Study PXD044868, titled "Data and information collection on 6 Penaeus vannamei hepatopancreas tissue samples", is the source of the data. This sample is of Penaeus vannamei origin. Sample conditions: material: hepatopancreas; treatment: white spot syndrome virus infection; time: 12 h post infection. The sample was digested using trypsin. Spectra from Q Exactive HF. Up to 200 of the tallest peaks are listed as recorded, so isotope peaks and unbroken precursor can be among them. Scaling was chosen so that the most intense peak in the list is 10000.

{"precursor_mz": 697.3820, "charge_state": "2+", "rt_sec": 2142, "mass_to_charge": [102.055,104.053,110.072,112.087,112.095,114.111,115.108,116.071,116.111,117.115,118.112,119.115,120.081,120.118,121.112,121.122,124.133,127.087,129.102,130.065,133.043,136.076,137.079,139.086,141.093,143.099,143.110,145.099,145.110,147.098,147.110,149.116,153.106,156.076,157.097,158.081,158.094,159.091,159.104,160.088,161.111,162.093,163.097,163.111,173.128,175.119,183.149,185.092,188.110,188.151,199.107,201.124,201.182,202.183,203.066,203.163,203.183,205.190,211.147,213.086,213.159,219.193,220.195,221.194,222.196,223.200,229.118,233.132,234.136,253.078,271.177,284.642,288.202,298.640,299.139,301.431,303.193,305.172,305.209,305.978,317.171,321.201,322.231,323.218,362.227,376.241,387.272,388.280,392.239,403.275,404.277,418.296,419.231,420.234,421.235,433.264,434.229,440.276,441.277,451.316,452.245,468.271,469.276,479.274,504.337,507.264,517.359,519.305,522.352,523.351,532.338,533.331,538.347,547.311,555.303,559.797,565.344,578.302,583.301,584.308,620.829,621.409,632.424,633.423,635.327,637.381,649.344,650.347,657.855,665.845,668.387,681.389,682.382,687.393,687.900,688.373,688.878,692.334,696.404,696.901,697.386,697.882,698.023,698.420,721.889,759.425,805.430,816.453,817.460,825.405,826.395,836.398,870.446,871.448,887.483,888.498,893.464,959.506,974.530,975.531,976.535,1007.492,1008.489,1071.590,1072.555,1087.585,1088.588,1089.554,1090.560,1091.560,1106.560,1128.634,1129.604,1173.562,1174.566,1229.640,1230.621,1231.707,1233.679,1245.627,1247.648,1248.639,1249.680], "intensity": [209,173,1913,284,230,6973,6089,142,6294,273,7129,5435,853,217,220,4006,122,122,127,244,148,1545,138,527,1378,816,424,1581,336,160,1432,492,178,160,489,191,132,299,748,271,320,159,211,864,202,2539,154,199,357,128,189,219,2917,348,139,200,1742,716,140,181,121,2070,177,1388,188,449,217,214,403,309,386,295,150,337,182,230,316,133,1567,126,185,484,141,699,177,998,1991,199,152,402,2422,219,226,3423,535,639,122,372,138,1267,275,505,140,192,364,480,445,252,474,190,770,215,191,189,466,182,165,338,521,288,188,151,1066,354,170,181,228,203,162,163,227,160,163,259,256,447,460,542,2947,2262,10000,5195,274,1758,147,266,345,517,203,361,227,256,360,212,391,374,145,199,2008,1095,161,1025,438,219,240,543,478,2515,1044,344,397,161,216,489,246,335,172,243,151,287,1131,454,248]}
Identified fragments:
  175.119 y1
  288.202 y2
  387.272 y3
  759.425 y7
  816.453 y8
  887.483 y9
  974.530 y10
  420.234 b1
  507.264 b2
  578.302 b3
  635.327 b4
  692.334 b5
  805.430 b6
  1007.492 b8
  1106.560 b9
  158.094 y1-NH3
  271.177 y2-NH3
  870.446 y9-NH3
  392.239 a1
  479.274 a2
  688.373 precursor-H2O(2+)
  688.878 precursor-NH3(2+)
  112.087 immonium R-NH3
  305.209 intact tag
  114.111 tag reporter
  115.108 tag reporter
  116.111 tag reporter
  117.115 tag reporter
  118.112 tag reporter
  119.115 tag reporter
  120.118 tag reporter
  121.112 tag reporter
  121.122 tag reporter
  421.235 b1 M+1
  817.460 y8 M+1
  871.448 y9-NH3 M+1
  975.531 y10 M+1
  976.535 y10 M+2
  1008.489 b8 M+1
Top hit: (itraq8)-DSAGGISDVLR, 99%
PTMs: an iTRAQ 8-plex tag on the N-terminus
Molecular formula: C51[13C]7H100N17[15N]O21
Monoisotopic mass: 1392.7516 Da
Mass error: -1.5 ppm
Explained intensity: 41%
Bond coverage: 9 of 10
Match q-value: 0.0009
Source protein: Chymotrypsin BII (P36178)
Protein positions: 174-184
Protein's organism: Penaeus vannamei
Neutral mass: 1392.749 Da
Cleavage: one end was not made by the enzyme
Residues whose order the peaks leave open: S7-D8